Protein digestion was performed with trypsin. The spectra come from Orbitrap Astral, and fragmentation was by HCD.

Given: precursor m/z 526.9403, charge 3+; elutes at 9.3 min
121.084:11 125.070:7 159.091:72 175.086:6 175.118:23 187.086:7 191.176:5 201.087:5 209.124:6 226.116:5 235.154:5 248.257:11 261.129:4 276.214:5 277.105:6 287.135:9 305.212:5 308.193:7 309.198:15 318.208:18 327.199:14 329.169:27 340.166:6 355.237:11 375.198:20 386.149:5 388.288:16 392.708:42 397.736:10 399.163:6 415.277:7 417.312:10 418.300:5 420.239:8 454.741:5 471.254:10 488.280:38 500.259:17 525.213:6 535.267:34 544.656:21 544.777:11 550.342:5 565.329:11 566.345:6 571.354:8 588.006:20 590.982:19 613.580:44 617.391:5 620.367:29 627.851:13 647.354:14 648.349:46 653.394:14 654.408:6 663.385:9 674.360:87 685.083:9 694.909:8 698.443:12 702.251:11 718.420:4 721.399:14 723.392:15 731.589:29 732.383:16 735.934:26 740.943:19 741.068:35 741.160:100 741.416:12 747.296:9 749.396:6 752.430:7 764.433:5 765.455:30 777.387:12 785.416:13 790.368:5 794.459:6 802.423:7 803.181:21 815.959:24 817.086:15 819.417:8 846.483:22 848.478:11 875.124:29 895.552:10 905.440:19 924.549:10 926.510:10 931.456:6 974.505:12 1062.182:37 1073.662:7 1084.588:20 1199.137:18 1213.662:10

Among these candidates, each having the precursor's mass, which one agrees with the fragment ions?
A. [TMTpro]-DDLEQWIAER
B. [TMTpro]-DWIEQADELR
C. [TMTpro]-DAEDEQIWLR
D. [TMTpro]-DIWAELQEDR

Option A: [TMTpro]-DDLEQWIAER.

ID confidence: 0.99
Peaks accounted for:
y1: 175.118
y3: 375.198
y4: 488.280
y5: 674.360
y6: 802.423
y7: 931.456
b1: 420.239
b2: 535.267
b3: 648.349
b4: 777.387
b5: 905.440
y2-NH3: 287.135
y4-NH3: 471.254
y5-NH3^2: 329.169
y6-H2O^2: 392.708
a4: 749.396
immonium W: 159.091
whole tag: 305.212